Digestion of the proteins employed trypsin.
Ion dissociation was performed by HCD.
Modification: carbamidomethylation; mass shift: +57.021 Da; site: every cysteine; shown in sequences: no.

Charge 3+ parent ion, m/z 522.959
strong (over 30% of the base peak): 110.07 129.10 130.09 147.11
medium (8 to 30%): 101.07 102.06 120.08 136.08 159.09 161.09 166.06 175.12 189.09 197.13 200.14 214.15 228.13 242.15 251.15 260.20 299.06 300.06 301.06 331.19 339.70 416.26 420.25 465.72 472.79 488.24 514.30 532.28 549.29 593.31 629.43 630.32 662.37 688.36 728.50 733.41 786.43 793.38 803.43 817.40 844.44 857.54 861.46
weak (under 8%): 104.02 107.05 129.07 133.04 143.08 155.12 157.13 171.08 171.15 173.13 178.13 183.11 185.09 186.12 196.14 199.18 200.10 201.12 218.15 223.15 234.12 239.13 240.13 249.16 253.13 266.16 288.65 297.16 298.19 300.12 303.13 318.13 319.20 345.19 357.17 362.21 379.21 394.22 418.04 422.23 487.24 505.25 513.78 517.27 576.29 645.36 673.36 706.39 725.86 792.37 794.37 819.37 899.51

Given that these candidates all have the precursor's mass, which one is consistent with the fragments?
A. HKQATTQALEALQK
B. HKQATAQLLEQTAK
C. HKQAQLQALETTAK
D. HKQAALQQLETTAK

C - HKQAQLQALETTAK.

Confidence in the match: very high, 99%
Identified fragments:
* 147.11 = y1+
* 218.15 = y2+
* 319.20 = y3+
* 420.25 = y4+
* 549.29 = y5+
* 662.37 = y6+
* 733.41 = y7+
* 861.46 = y8+
* 266.16 = b2+
* 394.22 = b3+
* 593.31 = b5+
* 297.16 = b5++
* 706.39 = b6+
* 129.10 = y1-H2O+
* 130.09 = y1-NH3+
* 200.14 = y2-H2O+
* 201.12 = y2-NH3+
* 844.44 = y8-NH3+
* 422.23 = y8-H2O++
* 576.29 = b5-NH3+
* 288.65 = b5-NH3++
* 345.19 = b6-NH3++
* 517.27 = precursor-NH3+++
* 101.07 = imm(Q)
* 102.06 = imm(E)
* 110.07 = imm(H)
Looks chimeric with: TSEVKQLIK/2 at m/z 523.32, with b2+ 189.09, y2+ 260.20, b3+ 318.13, y5+ 629.43, y6+ 728.50, b7+ 786.43, y7+ 857.54